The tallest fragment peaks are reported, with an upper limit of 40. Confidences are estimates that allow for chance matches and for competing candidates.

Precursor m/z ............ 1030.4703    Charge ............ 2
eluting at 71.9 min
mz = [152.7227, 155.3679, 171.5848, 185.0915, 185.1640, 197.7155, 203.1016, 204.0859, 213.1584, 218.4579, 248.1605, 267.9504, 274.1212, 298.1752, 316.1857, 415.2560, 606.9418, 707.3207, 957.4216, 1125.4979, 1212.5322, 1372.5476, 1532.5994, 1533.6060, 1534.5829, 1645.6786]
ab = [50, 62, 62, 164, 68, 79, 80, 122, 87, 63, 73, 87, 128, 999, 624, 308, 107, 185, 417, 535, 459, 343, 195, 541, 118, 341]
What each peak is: y2 +TK (248.16) | y6 (707.32) | y8 +SY (957.42) | y10 +PA (1125.50) | y11 +S (1212.53) | y12 +C(+57.02) (1372.55) | y13 +C(+57.02) (1532.60) | y14 +I (1645.68) | b2 +TT (203.10) | b3 +I (316.19) | b4 +V (415.26) | b2-H2O (185.09) | b3-H2O (298.18) | IV-CO internal (185.16) | IV internal (213.16) | IC(+57.02) internal (274.12)
Candidate: TTIVIC(+57.02)C(+57.02)SPASYNESETK
Estimated probability: 99%
PTMs: carbamidomethylation on C6 and carbamidomethylation on C7
Calculated monoisotopic mass: 2058.9238 Da
Precursor error: +1.1 ppm
Share of listed intensity explained: 79%
Neutral mass: 2058.926 Da
Stretches of unproven order: P9-A10, S11-Y12, N13-E16, T17-K18

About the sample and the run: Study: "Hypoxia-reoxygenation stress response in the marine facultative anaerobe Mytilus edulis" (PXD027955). organism=Mytilus edulis. Recorded for this sample: material: digestive gland mitochondria; extract: phosphoprotein enrichment; treatment: normoxic control. Peptides were produced with trypsin as the protease. Instrument of acquisition: Q Exactive.